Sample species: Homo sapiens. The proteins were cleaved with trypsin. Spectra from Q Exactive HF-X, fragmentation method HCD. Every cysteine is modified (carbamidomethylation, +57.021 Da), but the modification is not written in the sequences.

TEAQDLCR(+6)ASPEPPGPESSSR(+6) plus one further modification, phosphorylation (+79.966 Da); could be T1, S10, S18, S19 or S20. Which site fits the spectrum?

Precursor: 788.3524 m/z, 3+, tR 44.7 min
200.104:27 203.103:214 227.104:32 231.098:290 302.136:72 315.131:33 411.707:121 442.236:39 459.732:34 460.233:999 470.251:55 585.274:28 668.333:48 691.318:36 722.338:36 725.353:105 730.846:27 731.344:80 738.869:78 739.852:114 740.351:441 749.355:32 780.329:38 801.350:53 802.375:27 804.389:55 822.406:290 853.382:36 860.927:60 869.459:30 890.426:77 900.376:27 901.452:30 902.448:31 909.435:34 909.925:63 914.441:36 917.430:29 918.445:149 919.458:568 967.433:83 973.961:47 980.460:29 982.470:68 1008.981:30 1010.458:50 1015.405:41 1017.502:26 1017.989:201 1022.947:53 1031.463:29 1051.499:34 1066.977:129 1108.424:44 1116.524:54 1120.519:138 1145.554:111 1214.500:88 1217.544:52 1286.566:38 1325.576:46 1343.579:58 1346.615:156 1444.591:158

The modification lies on S10, hence TEAQDLCR(+6)AS(ph)PEPPGPESSSR(+6). Looking at y9++ at 460.233, y8 at 822.406 and y9 at 919.458, the match is with S10, not with S18. Looking at b2 at 231.098, y17++ at 967.433 and y19++ at 1066.977, the match is with S10, not with T1. y9++ at 460.233, y8 at 822.406 and y9 at 919.458 can be matched with the modification on S10, but not with it on S19.

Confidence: very strong, 99%
Peak assignments: 200.104 is internal AQ | 203.103 is a2 | 227.104 is internal PE | 231.098 is b2 | 302.136 is b3 | 315.131 is internal AQD | 411.707 is y8++ | 442.236 is y4 | 460.233 is y9++ | 668.333 is y6 | 722.338 is b13-H3PO4++ | 725.353 is y7 | 804.389 is y8-H2O | 822.406 is y8 | 853.382 is y15++ | 860.927 is y16-H3PO4++ | 901.452 is y9-H2O | 902.448 is y9-H2O 13C | 909.925 is y16++ | 918.445 is y17-H3PO4++ | 919.458 is y9 | 967.433 is y17++ | 980.460 is b8 | 982.470 is y18-H3PO4++ | 1017.989 is y19-H3PO4++ | 1022.947 is y18-NH3++ | 1031.463 is y18++ | 1051.499 is b9 | 1066.977 is y19++ | 1120.519 is b10-H3PO4 | 1145.554 is y11 | 1346.615 is b12-H3PO4 | 1444.591 is b12